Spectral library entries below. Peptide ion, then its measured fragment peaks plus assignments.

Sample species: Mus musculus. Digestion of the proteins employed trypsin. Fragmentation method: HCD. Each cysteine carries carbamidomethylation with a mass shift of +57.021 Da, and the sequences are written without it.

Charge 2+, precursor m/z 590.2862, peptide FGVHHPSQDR
84.0810(62)
86.0970(139)
110.0715(200) (imm H)
129.1024(247)
130.0858(66)
147.1130(169)
156.0763(30)
175.1190(132) (y1)
199.0716(28)
199.1804(529)
205.0969(39) (b2)
216.1338(141)
216.3150(141)
217.0809(43)
227.1754(495)
234.1446(999)
243.1343(27)
247.1292(26)
258.0971(28)
275.1245(72)
327.1654(59)
330.1654(38)
345.1763(676)
356.2181(149)
363.1870(607)
370.1766(49) (y6++)
413.2321(98) (a4)
414.4219(26)
438.7079(106) (y7++)
441.2216(108) (b4)
443.2503(68)
476.2714(133)
477.2668(73)
516.7433(27) (y9++)
550.2893(111) (a5)
571.3411(72)
578.2827(111) (b5)
602.2900(470) (y5)
739.3455(242) (y6)
876.4028(32) (y7)
Confidence: secure

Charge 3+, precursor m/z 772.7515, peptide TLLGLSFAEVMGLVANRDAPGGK
173.1283(165)
175.1190(259)
187.1438(999) (a2)
201.1226(267)
215.1387(615) (b2)
235.1436(187)
259.1394(185)
263.1378(153)
276.1664(259)
287.1344(214)
358.2094(401) (y4)
382.2081(235)
389.2513(272)
400.2182(340)
425.2390(182)
429.2430(153) (y5)
460.2874(547)
495.2908(302)
513.2990(185)
589.3295(864)
720.3682(825)
757.4194(284)
763.3790(154)
775.4296(184)
792.9047(180) (y16++)
793.4065(191) (y16++ iso1)
866.4421(144) (y17++)
883.4374(536)
885.4559(337) (y9)
909.9590(426) (y18++)
984.5203(252) (y10)
995.0187(242) (y20++)
998.4603(473)
1051.5438(165) (y21++)
1113.4823(742)
1154.6298(323) (y12)
1155.6167(224)
1241.5474(253)
1285.6733(296) (y13)
1427.5995(331)
Confidence: secure

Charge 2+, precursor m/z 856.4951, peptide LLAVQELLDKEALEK
120.0809(527)
129.1022(524) (y1-H2O)
130.0867(224) (y1-NH3)
136.0754(421)
143.1183(237)
147.1127(358) (y1)
175.1185(320)
185.1304(169) (internal-LA)
199.1802(577) (a2)
201.1228(501)
207.1124(269)
215.1407(185)
227.1752(849) (b2)
228.1357(231) (internal-VQ)
235.1073(399)
258.1459(210) (y2-H2O)
298.2119(999) (b3)
348.1912(265)
369.2885(158) (a4)
397.2842(158) (b4)
649.8560(184) (y11-NH3++)
707.8960(207) (y12++)
717.4260(248) (y6)
743.4172(447) (y13++)
800.4388(165)
832.4420(266) (y7)
880.3657(233)
931.3655(171)
945.5150(350) (y8)
979.4362(240)
1058.6093(309) (y9)
1161.6246(193)
1162.6202(226)
1187.6599(311) (y10)
1232.5081(166)
1233.5214(197)
1298.6942(216) (y11-NH3)
1315.7183(438) (y11)
1414.7970(172) (y12)
1485.8132(159) (y13)
Confidence: secure

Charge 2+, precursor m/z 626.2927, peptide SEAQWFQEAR
101.0711(112) (imm Q)
110.0714(390)
119.0816(245)
120.0807(453) (imm F)
123.1169(155)
129.1022(261)
130.0860(142)
136.0755(999)
147.1124(200)
171.0762(209)
175.1187(386) (y1)
189.0867(251) (a2)
200.1026(117)
202.1069(557)
205.0967(111)
217.0813(387) (b2)
242.1124(205)
249.1590(497)
262.0855(141)
277.1547(163)
284.1862(150)
384.7363(110)
389.7233(112)
390.2267(186)
425.7738(334)
485.2894(119)
503.2555(125) (y4)
514.2699(148)
526.3251(364)
546.2686(327)
617.3193(112)
628.8239(132)
650.3248(277) (y5)
697.3494(157)
714.3781(250)
779.3769(105)
827.4659(119)
836.4028(369) (y6)
1027.5374(204)
1035.5052(105) (y8)
Confidence: secure